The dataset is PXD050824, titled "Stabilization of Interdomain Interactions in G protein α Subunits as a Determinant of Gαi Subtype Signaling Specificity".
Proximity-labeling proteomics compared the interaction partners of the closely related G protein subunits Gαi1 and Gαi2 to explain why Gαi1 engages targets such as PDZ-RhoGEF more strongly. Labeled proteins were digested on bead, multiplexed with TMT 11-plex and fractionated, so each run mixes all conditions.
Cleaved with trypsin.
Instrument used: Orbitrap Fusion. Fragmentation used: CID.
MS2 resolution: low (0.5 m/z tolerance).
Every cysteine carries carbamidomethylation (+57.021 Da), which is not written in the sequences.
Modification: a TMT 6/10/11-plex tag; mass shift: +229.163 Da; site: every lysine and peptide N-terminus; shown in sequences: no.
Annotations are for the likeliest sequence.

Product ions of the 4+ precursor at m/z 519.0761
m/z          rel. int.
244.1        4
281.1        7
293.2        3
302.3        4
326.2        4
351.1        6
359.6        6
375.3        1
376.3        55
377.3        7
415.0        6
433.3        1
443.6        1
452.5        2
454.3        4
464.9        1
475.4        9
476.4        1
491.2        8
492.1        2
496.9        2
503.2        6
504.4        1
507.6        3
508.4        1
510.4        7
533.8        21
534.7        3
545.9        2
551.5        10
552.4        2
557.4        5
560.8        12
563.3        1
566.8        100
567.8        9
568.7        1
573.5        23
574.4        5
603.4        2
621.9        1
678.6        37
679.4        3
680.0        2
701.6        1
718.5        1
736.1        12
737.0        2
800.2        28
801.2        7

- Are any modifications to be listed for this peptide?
  No, none.

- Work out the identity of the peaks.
  376.3 = y1 +K, 475.4 = y2 +V, 603.4 = y3 +Q, 302.3 = y3^2+, 573.5 = b8^2+, 678.6 = b10^2+ +PI, 736.1 = b11^2+ +D, 800.2 = b12^2+ +Q, 454.3 = b2-NH3, 377.3 = y1 isotope, 476.4 = y2 isotope

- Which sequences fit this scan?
  LQHPLTILPIDQVK - 0.99